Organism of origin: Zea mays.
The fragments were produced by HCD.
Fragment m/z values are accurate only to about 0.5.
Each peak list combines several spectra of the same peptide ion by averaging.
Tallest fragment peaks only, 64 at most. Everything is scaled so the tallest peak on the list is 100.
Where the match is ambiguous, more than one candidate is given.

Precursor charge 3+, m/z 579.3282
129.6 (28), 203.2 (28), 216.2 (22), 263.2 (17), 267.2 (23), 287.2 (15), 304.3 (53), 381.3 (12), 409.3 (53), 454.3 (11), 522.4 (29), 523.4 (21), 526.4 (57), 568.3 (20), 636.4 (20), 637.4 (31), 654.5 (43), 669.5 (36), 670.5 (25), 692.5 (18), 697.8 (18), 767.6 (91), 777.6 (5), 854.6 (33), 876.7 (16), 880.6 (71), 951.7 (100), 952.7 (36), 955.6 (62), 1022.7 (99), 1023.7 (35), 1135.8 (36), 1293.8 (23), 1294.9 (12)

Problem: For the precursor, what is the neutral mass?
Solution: Result 1734.963 Da; calc: (m/z − 1.00728) × 3.

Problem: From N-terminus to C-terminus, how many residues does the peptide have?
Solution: Peptide length = 16 residues.

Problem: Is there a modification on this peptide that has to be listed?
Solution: The answer is no.

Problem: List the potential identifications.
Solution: LNNTGTLAALLQHELK
How sure: firm

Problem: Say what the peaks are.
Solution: y4 at 526.4 | y5 +Q at 654.5 | y6 +L at 767.6 | y7 +L at 880.6 | y8 +A at 951.7 | y9 +A at 1022.7 | y10 +L at 1135.8 | y10 2+ at 568.3 | y12 +GT at 1293.8 | y13 2+ +T at 697.8 | y5-H2O at 636.4 | y5-NH3 at 637.4 | y8 isotope at 952.7 | y9 isotope at 1023.7 | y12 isotope at 1294.9

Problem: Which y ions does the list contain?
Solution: y4, y5, y6, y7, y8, y9, y10, y12 and y13.

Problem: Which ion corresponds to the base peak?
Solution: m/z 951.7 is identified as y8, representing the last 8 residues (ALLQHELK), charge 1+.

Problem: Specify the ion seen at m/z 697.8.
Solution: You are looking at y13 2+ at m/z 697.8, which corresponds to the last 13 residues (TGTLAALLQHELK), charge 2+.